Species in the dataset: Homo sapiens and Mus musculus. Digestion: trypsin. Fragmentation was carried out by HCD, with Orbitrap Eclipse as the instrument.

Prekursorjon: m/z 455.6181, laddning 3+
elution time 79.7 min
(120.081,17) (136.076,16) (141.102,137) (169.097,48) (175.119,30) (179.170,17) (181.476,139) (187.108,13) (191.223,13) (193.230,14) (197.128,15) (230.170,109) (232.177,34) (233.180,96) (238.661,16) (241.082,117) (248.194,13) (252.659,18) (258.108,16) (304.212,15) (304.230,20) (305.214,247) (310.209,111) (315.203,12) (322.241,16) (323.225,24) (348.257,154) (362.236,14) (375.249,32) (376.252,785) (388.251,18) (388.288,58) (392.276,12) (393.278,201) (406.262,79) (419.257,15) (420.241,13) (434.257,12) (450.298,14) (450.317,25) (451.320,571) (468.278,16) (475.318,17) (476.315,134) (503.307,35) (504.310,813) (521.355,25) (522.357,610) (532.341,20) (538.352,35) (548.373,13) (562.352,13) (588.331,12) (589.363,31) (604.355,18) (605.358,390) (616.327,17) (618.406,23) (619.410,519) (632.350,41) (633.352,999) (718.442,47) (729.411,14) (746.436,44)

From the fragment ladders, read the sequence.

Precursor (3+) at m/z 455.6181: neutral mass 1363.832 Da.

y ions, from the C-terminus, starting at water plus a proton (19.018):
y1 451.320: +432.302 = K(+304.21)
y2 522.357: +71.037 = A
y3 619.410: +97.053 = P
Difference between MH+ and the last y ion: 745.43 = a gap, left open

b series, read from the N-terminus, starting from a proton (1.007):
b1 376.252: +375.245 = A with the terminal +304.21
b2 504.310: +128.058 = Q
b3 633.352: +129.042 = E
b4 746.436: +113.084 = L/I
From: last b ion; to: whole peptide (MH+ - H2O); difference: 600.39 = a gap, left open

[TMTpro]-AQELPAK[TMTpro] matches; calculated mass 1363.832 Da. The ladders do not distinguish L from I.

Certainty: high, 95%
Labelled peaks: 633.352: b3, 504.310: b2, 376.252: b1, 522.357: y2, 451.320: y1, 619.410: y3, 605.358: a3, 305.214: cleaved tag, 348.257: a1, 141.102: int PA-CO, 476.315: a2, 310.209: y3(2+), 169.097: int PA, 718.442: a4, 746.436: b4, 616.327: b3-NH3, 258.108: int QE, 729.411: b4-NH3